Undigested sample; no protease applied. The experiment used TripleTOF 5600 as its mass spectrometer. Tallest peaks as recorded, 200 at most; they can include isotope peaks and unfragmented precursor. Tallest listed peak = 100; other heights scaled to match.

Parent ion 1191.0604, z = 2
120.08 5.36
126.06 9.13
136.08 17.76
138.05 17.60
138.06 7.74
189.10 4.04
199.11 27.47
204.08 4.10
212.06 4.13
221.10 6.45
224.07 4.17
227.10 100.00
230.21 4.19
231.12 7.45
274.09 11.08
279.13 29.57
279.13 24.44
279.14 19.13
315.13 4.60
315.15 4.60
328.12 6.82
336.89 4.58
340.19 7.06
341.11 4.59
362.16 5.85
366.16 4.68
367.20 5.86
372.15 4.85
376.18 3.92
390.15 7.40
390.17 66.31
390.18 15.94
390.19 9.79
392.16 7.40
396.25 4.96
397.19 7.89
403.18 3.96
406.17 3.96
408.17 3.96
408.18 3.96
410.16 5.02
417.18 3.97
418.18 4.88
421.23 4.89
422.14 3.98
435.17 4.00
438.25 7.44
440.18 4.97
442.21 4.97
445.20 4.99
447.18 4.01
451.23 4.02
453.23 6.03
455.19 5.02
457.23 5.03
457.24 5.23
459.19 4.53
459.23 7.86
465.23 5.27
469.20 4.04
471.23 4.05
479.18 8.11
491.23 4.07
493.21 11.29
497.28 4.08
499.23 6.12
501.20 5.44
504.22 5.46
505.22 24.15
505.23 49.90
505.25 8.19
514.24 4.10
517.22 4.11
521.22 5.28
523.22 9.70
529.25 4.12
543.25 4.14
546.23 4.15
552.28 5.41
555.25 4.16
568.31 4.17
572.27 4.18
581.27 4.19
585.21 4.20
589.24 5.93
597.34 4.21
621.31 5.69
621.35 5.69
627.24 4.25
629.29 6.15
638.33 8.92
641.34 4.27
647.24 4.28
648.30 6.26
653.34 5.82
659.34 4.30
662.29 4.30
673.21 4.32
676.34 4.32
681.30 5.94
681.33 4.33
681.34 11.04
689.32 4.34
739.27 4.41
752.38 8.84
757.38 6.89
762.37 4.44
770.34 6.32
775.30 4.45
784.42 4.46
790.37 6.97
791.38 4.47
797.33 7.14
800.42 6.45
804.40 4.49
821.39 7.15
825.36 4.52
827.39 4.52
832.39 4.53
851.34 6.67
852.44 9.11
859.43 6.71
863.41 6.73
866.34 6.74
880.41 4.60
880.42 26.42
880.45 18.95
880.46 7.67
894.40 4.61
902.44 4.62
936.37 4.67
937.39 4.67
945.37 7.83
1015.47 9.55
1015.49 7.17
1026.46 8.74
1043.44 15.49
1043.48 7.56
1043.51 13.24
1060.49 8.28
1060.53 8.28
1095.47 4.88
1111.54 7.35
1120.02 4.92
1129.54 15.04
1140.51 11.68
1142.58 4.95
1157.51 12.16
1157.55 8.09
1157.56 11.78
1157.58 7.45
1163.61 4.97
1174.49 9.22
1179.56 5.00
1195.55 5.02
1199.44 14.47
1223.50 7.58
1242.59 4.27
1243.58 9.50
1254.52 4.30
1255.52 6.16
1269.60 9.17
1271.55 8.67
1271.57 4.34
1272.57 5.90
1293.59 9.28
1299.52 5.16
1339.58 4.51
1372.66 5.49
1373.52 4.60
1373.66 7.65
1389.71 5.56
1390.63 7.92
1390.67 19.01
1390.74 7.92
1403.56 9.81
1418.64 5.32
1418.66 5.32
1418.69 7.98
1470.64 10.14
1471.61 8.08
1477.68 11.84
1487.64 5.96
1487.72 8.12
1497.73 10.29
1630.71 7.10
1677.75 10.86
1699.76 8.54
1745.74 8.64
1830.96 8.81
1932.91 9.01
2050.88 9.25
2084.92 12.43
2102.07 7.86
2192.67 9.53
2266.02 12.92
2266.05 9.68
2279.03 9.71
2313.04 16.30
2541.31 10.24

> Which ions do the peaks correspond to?
mz,ion
279.13,y2
408.17,y3
505.23,y4
552.28,b5
681.34,b6
752.38,b7
880.42,b8
1043.48,b9
1157.55,b10
1271.55,b11
1418.69,b12
2266.02,b20
390.17,y3-H2O
863.41,b8-NH3
1026.46,b9-NH3
1140.51,b10-NH3
1254.52,b11-NH3
1487.64,b13-H2O
1745.74,b16-H2O
2084.92,b19-H2O
653.34,a6
852.44,a8
1129.54,a10
1243.58,a11
1390.67,a12
340.19,internal LPE
392.16,internal YNN
438.25,internal PPSR
638.33,internal PPSREA
120.08,imm. F
136.08,imm. Y
1255.52,b11-NH3 M+1
1272.57,b11 M+1

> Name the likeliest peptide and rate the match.
- NPPSREAQYNNFSGNSLPEYP [firm, 99%]

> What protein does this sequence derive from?
Secretory carrier-associated membrane protein 4 (SCAMP4, Q969E2), residues 197 to 217.